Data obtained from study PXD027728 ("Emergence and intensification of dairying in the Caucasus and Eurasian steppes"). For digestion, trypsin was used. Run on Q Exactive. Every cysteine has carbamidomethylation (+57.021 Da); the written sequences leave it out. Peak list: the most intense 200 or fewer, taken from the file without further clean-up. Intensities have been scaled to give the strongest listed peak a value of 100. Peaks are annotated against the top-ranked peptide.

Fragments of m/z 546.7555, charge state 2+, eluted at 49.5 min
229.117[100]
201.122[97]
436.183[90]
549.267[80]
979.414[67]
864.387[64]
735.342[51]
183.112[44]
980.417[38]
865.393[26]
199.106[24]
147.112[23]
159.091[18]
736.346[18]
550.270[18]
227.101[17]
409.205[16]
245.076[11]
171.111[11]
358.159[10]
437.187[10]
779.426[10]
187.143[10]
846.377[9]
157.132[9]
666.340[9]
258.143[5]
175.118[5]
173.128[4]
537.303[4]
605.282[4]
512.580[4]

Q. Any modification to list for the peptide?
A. Yes. Mods: deamidation on Q3.

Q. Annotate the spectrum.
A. 147.11 = y1, 436.18 = y3, 549.27 = y4, 735.34 = y5, 864.39 = y6, 979.41 = y7, 229.12 = b2, 358.16 = b3, 258.14 = y2-H2O, 846.38 = y6-H2O, 201.12 = a2, 245.08 = int DQ[Deamidated], 159.09 = imm(W), 437.19 = y3 iso1, 550.27 = y4 iso1, 736.35 = y5 iso1, 865.39 = y6 iso1, 980.42 = y7 iso1

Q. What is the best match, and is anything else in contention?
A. {"LDQ[Deamidated]WLCEK": "confident"}

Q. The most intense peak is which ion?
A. Identity of m/z 229.117: b2 - the first 2 residues (LD), charge 1+.